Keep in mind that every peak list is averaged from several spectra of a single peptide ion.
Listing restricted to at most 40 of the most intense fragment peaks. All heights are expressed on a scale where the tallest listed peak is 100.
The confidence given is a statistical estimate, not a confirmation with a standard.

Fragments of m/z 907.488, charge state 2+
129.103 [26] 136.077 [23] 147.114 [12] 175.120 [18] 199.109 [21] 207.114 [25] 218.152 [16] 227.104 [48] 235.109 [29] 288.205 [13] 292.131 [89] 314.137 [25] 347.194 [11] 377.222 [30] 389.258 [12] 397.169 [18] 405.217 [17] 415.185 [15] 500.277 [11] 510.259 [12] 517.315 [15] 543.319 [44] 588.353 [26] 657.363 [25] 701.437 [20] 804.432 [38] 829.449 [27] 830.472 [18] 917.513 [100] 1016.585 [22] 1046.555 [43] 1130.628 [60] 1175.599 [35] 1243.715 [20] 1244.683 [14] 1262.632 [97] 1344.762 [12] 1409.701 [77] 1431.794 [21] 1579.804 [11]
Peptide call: GVPESTINVIFNPVEAK [99%]
Mods: none; Molecular formula: C82H132N20O26; Calculated mass: 1812.9622 Da; Cleavages seen: 13 of 16; Residues whose order the peaks leave open: G1-V2, P3-E4, P13-V14
Interpreted peaks:
917.513  y8
1130.628  y10
543.319  y5
804.432  y7
829.449  y15(2+)
129.103  a2
314.137  internal PES
657.363  y6
1016.585  y9
1431.794  y13
1243.715  y11
218.152  y2
415.185  internal PEST
1344.762  y12
147.114  y1
1579.804  b15-17
347.194  y3

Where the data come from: The biological material was derived from Escherichia coli. Spectra were acquired by HCD fragmentation.